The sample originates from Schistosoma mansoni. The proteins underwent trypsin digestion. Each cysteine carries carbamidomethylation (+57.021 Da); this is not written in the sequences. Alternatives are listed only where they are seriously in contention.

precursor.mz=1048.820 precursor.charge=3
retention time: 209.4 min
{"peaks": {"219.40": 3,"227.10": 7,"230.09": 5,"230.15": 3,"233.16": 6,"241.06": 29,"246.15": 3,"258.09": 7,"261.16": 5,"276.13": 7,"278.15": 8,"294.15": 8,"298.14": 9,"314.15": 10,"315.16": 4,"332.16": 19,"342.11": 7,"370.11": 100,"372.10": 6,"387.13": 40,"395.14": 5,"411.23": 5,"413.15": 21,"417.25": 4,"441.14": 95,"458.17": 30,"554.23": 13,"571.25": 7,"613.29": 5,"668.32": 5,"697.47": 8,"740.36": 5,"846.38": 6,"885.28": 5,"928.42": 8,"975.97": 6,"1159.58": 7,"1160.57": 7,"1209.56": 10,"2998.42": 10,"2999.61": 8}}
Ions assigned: y2 +M(+15.99)K = 294.15; b2 +CP = 258.09; b3 +E = 387.13; b4 +A = 458.17; b5 +L = 571.25; b7 +FQ = 846.38; y2-CH4SO = 230.15; y2-H2O = 276.13; a2 = 230.09
Top hit: CPEALFQPSFLGMESAGVHETTFNSIM(+15.99)K
P(correct): 45%
Not ruled out: CPEALFQPSFLGM(+15.99)ESAGVHETTFNSIMK, probability 15%
Too few site-determining ions to place the modification firmly.
Neutral mass: 3143.438 Da